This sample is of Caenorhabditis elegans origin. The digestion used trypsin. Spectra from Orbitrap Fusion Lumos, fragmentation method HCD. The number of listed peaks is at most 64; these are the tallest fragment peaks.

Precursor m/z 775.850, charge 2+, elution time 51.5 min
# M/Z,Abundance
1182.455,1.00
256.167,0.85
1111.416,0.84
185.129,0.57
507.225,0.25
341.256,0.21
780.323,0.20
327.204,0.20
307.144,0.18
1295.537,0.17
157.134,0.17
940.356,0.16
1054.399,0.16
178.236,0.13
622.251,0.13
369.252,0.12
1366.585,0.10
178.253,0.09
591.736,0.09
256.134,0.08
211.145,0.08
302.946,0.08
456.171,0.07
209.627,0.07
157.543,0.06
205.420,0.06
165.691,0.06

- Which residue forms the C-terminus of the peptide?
  Lysine (K).

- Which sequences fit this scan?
  LAAIAGNC(+57.02)GTDAEC(+57.02)K (almost certain, 99%)

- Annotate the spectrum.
  157.134 a2+, 185.129 b2+, 256.167 b3+, 307.144 y2+, 327.204 AAIA internal, 341.256 a4+, 369.252 b4+, 507.225 y4+, 591.736 y11++, 622.251 y5+, 780.323 y7+, 940.356 y8+, 1054.399 y9+, 1111.416 y10+, 1182.455 y11+, 1295.537 y12+, 1366.585 y13+

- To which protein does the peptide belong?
  Disease resistance R13L4/SHOC-2-like LRR domain-containing protein (CELE_F56A8.3, Q95ZS5), residues 123 to 137.

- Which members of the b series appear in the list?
  b2, b3 and b4.

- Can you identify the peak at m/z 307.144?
  Peak m/z 307.144 -> y2+: the last 2 residues (CK), charge 1+.